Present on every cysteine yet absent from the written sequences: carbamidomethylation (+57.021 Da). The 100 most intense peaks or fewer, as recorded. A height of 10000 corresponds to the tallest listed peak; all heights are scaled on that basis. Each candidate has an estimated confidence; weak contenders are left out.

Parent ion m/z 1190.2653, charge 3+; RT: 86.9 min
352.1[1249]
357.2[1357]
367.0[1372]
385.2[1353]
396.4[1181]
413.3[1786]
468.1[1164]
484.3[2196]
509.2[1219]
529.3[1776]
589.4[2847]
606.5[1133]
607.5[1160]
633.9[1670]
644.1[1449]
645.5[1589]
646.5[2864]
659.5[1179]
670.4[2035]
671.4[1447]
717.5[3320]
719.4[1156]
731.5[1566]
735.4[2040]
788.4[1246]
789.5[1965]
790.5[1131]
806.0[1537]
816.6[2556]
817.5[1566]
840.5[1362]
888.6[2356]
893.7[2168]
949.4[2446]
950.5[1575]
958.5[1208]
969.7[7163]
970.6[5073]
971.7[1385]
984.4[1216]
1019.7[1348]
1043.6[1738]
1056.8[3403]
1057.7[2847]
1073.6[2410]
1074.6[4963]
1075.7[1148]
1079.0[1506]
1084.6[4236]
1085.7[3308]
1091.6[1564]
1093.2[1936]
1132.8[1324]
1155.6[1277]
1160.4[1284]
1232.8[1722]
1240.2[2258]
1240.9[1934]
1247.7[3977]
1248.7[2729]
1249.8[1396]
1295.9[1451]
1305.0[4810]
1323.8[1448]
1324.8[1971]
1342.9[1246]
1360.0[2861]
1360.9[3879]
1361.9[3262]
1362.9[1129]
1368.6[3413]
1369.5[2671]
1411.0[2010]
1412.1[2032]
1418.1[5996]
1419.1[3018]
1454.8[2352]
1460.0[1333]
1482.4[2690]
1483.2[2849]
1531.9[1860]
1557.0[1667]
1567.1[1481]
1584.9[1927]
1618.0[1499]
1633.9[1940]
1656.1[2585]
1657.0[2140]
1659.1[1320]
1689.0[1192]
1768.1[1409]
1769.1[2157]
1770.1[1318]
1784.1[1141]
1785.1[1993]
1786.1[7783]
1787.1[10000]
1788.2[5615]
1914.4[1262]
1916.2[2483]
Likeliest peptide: E[Methyl]CVGFGAVQEVPVGLVQPASAVLYDYYNPERK (strong)
Modified residues: methylation on E1
Elemental formula: C162H246N40O49S
Precursor mass error: +0.9 ppm
Explained intensity: 49%
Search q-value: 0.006
Precursor neutral mass: 3567.774 Da
Assignments: 1787.1 y15 M+1 | 1786.1 y15 | 969.7 y7 | 1418.1 y25^2 | 970.6 y7 M+1 | 1074.6 b10-17 | 1084.6 y8 | 1247.7 y9 | 1360.9 y10 | 1368.6 y24^2 | 717.5 b7-18 | 1085.7 y8 M+1 | 1361.9 y10 M+1 | 646.5 b6-18 | 589.4 b5-18 | 1248.7 y9 M+1 | 1656.1 b16 | 816.6 b8-18 | 1073.6 b10-18 | 893.7 y15^2 | 1769.1 y15-17 | 1657.0 b16 M+1 | 735.4 b7 | 789.5 y6-17 | 1557.0 b15 | 817.5 b8-18 M+1 | 1091.6 b10 | 1618.0 y13 | 1768.1 y15-18 | 385.2 b3-18 | 1460.0 y11 | 1770.1 y15-17 M+1 | 1342.9 y10-18 | 1689.0 y14 | 607.5 b5 | 1075.7 b10-17 M+1 | 1784.1 b17 | 790.5 y6-17 M+1

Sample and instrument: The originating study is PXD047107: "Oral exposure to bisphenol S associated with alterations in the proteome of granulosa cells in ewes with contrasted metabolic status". Organism(s): Ovis aries. The study examines how chronic oral bisphenol S exposure (0 or 50 µg/kg/day) affects the granulosa cell proteome of ewes on restricted or well-fed diets, in a 2x2 design with 4 pooled biological replicates per group. The sample was digested using trypsin. Instrument = LTQ Orbitrap Velos. Expect fragment mass errors of up to 0.5 m/z.